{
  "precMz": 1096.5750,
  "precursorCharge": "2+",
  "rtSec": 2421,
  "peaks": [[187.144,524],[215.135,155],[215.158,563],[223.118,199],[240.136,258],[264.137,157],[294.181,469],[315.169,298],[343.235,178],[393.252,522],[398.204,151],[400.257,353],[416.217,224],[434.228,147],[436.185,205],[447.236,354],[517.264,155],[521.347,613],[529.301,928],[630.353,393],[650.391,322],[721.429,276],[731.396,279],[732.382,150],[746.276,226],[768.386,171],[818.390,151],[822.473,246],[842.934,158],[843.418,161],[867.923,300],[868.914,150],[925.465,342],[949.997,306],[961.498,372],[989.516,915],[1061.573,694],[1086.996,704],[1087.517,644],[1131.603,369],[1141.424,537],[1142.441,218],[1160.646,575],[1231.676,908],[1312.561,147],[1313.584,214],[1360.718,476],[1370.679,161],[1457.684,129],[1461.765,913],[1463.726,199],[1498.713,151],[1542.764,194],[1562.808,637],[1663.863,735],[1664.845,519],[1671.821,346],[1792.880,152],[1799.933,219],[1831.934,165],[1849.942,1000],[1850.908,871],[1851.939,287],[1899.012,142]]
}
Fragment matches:
187.144 → a2
215.135 → b2
294.181 → y2
315.169 → int KGE
343.235 → b3
393.252 → y3
400.257 → b4
416.217 → int KGET
521.347 → y4
529.301 → b5
630.353 → b6
650.391 → y5
721.429 → y6
731.396 → b7
822.473 → y7
925.465 → y18(2+)
949.997 → b19(2+)
961.498 → b9
989.516 → y19(2+)
1061.573 → y10
1131.603 → b11
1160.646 → y11
1231.676 → y12
1360.718 → y13
1370.679 → b14
1461.765 → y14
1542.764 → b16
1562.808 → y15
1663.863 → y16
1671.821 → b17
1792.880 → y17
1799.933 → b18
1831.934 → y18-18
1849.942 → y18
1899.012 → b19
First choice: TLKGETTTEAVD[-18.0106]AATAEKVFK
Chance of being right: 0.85
Mods: dehydration on D12 | Theoretical neutral mass: 2191.1372 Da | Mass error: -0.8 ppm | Bonds covered: 16 of 20 | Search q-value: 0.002 | Protein match: Immunoglobulin G-binding protein G (spg, P06654) | Residues: 237-257 | Taxon: Streptococcus sp. | Order taken from the database: T1-L2, D12-A14, F20-K21

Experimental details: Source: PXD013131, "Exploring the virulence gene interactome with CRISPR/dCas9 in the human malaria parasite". Derived from Plasmodium falciparum 3D7. Experimental condition: strain: 3D7. The protease used was trypsin. Instrument: Q Exactive HF-X (fragmentation by HCD).